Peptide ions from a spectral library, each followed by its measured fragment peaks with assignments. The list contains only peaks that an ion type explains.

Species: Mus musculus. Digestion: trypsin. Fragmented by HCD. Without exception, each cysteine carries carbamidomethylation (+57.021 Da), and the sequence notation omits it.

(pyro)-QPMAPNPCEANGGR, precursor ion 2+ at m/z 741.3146
102.0554  2.16 (immonium E); 104.0534  8.17 (immonium M); 175.1186  2.64 (y1+); 184.1083  9.23 (int. PN-CO);
209.0926  3.41 (b2+); 212.1030  26.20 (int. PN); 283.1398  2.13 (int. APN); 289.1623  7.15 (y3+);
340.1326  100.00 (b3+); 383.1769  2.69 (a4+); 403.2043  3.42 (y4+); 411.1704  10.53 (b4+);
430.6875  15.75 (y8++); 474.2419  11.78 (y5+); 536.2355  3.60 (y10++); 603.2861  6.35 (y6+);
763.3144  3.46 (y7+); 843.3445  6.72 (y8-NH3+); 860.3674  87.94 (y8+); 974.4125  3.56 (y9+);
1054.4414  3.77 (y10-NH3+); 1071.4630  80.27 (y10+)
Conf.: confident

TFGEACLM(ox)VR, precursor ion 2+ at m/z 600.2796
102.0553  2.29 (immonium E); 120.0811  26.78 (immonium F); 175.1191  14.21 (y1+); 221.1286  100.00 (a2+);
249.1233  12.79 (b2+); 257.1600  2.26 (y2-NH3+); 258.1083  1.74 (int. GEA); 274.1871  2.51 (y2+);
306.1443  6.77 (b3+); 334.1398  2.62 (int. FGE); 534.3064  6.22 (y4+); 630.3396  9.31 (y5-CH4SO+);
694.3375  9.70 (y5+); 701.3764  21.66 (y6-CH4SO+); 765.3754  19.84 (y6+); 830.4175  5.87 (y7-CH4SO+);
887.4406  67.68 (y8-CH4SO+); 894.4227  2.14 (y7+); 951.4395  40.89 (y8+)
Conf.: confident

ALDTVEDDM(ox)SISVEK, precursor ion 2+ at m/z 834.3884
129.1026  21.12 (y1-H2O+); 147.1132  19.92 (y1+); 157.1338  91.80 (a2+); 173.1289  20.65 (int. TV-CO);
185.1286  73.05 (b2+); 201.1237  8.92 (int. TV); 217.0824  46.46 (int. DT); 229.1185  11.07 (int. LD);
258.1451  10.10 (y2-H2O+); 276.1558  19.74 (y2+); 298.1400  28.34 (int. DTV-H2O); 300.1558  34.72 (b3+);
312.1554  6.57 (int. LDT-H2O); 316.1520  7.33 (int. DTV); 330.1655  10.85 (int. LDT); 375.2231  20.32 (y3+);
383.1927  50.44 (b4-H2O+); 401.2034  50.73 (b4+); 462.2560  63.57 (y4+); 482.2609  10.25 (b5-H2O+);
662.3715  11.64 (y6+); 860.4358  9.30 (y8-CH4SO+); 924.4352  11.40 (y8+); 975.4652  28.49 (y9-CH4SO+);
1039.4591  52.49 (y9+); 1104.5076  71.48 (y10-CH4SO+); 1150.4933  19.80 (y10-H2O+); 1168.5031  100.00 (y10+);
1203.5726  19.69 (y11-CH4SO+); 1267.5707  30.71 (y11+); 1304.6233  10.31 (y12-CH4SO+); 1368.6183  9.73 (y12+);
1483.6470  7.87 (y13+)
Conf.: confident

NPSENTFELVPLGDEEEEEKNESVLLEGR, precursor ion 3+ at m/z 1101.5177
120.0809  2.42 (immonium F); 175.1192  2.83 (y1+); 184.1082  3.74 (a2+); 195.0765  7.50 (b2-NH3+);
211.1434  3.18 (int. PL); 212.1033  16.88 (b2+); 232.1403  15.35 (y2+); 277.1184  3.67 (int. FE);
281.1250  11.27 (b3-H2O+); 282.1086  4.74 (b3-NH3+); 299.1346  3.57 (b3+); 361.1829  7.63 (y3+);
378.1647  2.37 (int. TFE); 383.1929  7.69 (int. PLGD); 390.2015  8.77 (int. FEL); 410.1673  10.79 (b4-H2O+);
428.1782  12.18 (b4+); 474.2680  7.61 (y4+); 491.2487  3.15 (int. TFEL); 525.1931  3.14 (b5-NH3+);
529.2283  2.56 (int. PSENT); 542.2206  3.57 (b5+); 587.3514  15.58 (y5+); 626.2391  2.99 (b6-NH3+);
641.2814  2.91 (int. PLGDEE); 643.2671  3.48 (b6+); 772.3237  2.91 (b7-H2O+); 773.4511  11.41 (y7+);
790.3371  3.27 (b7+); 895.4290  3.88 (y15++); 902.3491  8.18 (b8-NH3+); 902.4949  4.30 (y8+);
919.3802  3.55 (b8+); 981.4540  9.84 (y17++); 1015.4373  4.08 (b9-NH3+); 1016.5405  22.97 (y9+);
1032.4602  9.77 (b9+); 1037.9928  3.28 (y18++); 1077.5096  6.81 (y19-H2O++); 1078.0101  13.13 (y19-NH3++);
1086.5189  100.00 (y19++); 1131.5293  4.25 (b10+); 1136.0537  22.96 (y20++); 1144.6298  11.86 (y10+);
1192.5952  9.03 (y21++); 1257.1141  4.51 (y22++); 1257.6191  12.10 (y22++ iso1); 1273.6757  9.16 (y11+);
1402.7213  3.69 (y12+); 1403.7156  3.72 (y12+ iso1); 1660.8030  2.92 (y14+); 2172.0339  17.62 (y19+)
Conf.: confident